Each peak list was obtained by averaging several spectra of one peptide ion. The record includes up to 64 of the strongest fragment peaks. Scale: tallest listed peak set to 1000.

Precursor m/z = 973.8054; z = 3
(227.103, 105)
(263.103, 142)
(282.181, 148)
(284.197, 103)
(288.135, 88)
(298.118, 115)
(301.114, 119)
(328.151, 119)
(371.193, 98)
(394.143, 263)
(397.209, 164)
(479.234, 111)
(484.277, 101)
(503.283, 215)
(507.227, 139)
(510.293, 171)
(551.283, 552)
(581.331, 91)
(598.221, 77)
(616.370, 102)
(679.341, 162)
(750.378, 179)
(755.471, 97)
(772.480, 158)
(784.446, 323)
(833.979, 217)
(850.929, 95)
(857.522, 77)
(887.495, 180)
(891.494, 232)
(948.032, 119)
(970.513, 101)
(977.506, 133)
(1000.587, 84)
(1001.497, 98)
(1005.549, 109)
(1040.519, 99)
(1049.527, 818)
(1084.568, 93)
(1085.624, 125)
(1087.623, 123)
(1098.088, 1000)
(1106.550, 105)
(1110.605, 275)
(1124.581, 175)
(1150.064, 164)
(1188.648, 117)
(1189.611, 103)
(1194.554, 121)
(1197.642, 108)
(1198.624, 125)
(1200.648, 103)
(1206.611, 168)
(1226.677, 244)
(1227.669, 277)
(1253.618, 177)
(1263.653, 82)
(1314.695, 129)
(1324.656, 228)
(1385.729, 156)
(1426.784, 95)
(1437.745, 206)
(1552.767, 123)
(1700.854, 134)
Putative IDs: {"FDMIISN[Deamidated]PPFHDGMQTSLDAAQTLIR": "90%"}
Modified residues: deamidation on N7; Chemical formula: C128H199N33O41S2; Theoretical neutral mass: 2918.3943 Da; Backbone bonds with an ion: 9 of 25; Protein's organism: Escherichia coli; Order not shown by the fragments: F1-D2, I5-N7, P8-Q15, A20-R26
Assignments:
263.10	b2
371.19	int LDAA
394.14	b3
479.23	a4
507.23	b4
772.48	y7
887.50	y8
1000.59	y9
1040.52	y19-H2O++
1049.53	y19++
1087.62	y10
1188.65	y11
1263.65	y23++

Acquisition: Organism(s): Escherichia coli. MS2 fragmentation method: HCD.